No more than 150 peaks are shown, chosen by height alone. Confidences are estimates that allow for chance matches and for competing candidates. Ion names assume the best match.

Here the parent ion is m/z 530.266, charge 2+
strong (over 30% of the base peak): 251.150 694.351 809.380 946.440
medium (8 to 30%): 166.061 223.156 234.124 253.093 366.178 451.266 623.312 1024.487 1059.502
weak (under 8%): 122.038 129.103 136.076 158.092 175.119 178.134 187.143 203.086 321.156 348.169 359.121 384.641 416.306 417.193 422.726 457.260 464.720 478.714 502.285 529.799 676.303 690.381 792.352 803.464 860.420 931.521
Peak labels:
- y1, 175.12
- y3, 451.27
- y5, 623.31
- y6, 694.35
- y7, 809.38
- y8, 946.44
- b2, 251.15
- b3, 366.18
- y1-NH3, 158.09
- y2-NH3, 321.16
- y7-NH3, 792.35
- y8-H2O++, 464.72
- b3-H2O, 348.17
- a2, 223.16
- internal HD, 253.09
- internal DAGD, 359.12
- Imm-Y, 136.08
Assignment: LHDAGDIYR
Estimated confidence: almost certain
PTMs: none
Formula: C46H70N14O15
Theoretical neutral mass: 1058.5145 Da
Matched intensity: 75%
Bond coverage: 6 of 8
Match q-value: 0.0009
Precursor neutral mass: 1058.517 Da

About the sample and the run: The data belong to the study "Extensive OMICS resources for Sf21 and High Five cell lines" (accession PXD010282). The study covers Spodoptera frugiperda and Trichoplusia ni. Conditions of this sample: strain: High Five; material: cells; extract: tryptic peptides, high pH reversed-phase prefractionated; method: MaxQuant Andromeda peak list, HCD FTMS. Proteins were cut into peptides with trypsin. The peak lists were processed by MaxQuant, which moves fragments of known charge to their 1+ m/z.